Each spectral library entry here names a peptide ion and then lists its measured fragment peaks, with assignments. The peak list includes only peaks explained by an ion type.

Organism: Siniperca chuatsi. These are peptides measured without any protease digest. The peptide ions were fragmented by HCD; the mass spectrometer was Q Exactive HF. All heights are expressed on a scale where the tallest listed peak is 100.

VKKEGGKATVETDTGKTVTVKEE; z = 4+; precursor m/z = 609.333
m/z = 148.06 rel_int = 31 label = y1
m/z = 228.17 rel_int = 66 label = b2
m/z = 259.09 rel_int = 100 label = y2-H2O
m/z = 277.10 rel_int = 20 label = y2
m/z = 405.20 rel_int = 65 label = y3
m/z = 504.27 rel_int = 19 label = y4
m/z = 525.30 rel_int = 43 label = b5-NH3
m/z = 546.30 rel_int = 32 label = y10++
m/z = 587.31 rel_int = 49 label = y5-H2O
m/z = 605.08 rel_int = 19 label = prec-NH3++++
m/z = 605.32 rel_int = 56 label = y5
m/z = 654.34 rel_int = 20 label = y12++
m/z = 672.36 rel_int = 25 label = b13++
m/z = 704.38 rel_int = 22 label = y6
m/z = 718.86 rel_int = 18 label = y13++
m/z = 736.39 rel_int = 45 label = y21+++
m/z = 805.43 rel_int = 24 label = y7
Probability: 0.99